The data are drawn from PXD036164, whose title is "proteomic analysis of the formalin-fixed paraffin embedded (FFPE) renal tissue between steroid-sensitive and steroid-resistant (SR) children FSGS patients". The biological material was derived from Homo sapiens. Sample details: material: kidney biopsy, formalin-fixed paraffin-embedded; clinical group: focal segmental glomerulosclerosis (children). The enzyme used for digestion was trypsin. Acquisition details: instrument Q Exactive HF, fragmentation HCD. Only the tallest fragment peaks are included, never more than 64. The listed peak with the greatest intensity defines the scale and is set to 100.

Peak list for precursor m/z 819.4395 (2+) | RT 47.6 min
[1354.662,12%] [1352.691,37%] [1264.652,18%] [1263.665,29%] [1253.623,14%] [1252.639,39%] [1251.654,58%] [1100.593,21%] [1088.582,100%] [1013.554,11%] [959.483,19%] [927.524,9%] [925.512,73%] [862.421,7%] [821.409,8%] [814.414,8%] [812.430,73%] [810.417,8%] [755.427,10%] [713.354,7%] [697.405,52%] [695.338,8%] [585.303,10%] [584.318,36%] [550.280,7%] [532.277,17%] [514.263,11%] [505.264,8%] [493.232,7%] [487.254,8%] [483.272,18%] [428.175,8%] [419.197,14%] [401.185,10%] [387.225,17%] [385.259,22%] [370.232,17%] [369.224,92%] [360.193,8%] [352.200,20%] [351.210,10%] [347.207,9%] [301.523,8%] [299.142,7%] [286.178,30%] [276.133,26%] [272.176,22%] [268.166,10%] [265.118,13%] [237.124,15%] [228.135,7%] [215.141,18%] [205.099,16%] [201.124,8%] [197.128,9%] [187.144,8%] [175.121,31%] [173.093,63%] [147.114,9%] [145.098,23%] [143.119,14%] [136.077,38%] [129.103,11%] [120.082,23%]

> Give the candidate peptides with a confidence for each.
#1 TALTYYLDITNPPR | secure

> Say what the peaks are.
m/z 136.08: Y immonium
m/z 145.10: a2
m/z 173.09: b2
m/z 175.12: y1
m/z 187.14: internal LT-CO
m/z 197.13: internal LT-H2O
m/z 215.14: internal LT
m/z 237.12: internal TY-CO
m/z 265.12: internal TY
m/z 268.17: b3-H2O
m/z 272.18: y2
m/z 286.18: b3
m/z 352.20: y3-NH3
m/z 369.22: y3
m/z 387.23: b4
m/z 483.27: y4
m/z 532.28: b5-H2O
m/z 550.28: b5
m/z 584.32: y5
m/z 695.34: b6-H2O
m/z 697.41: y6
m/z 713.35: b6
m/z 810.42: p-H2O^2+
m/z 812.43: y7
m/z 925.51: y8
m/z 1088.58: y9
m/z 1251.65: y10
m/z 1352.69: y11

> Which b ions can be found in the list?
b2, b3, b4, b5 and b6.

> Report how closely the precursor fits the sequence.
From the calculated m/z, 819.4303, an error of +11.2 ppm follows.

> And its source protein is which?
NADPH--cytochrome P450 reductase (POR, P16435), residues 369 to 382.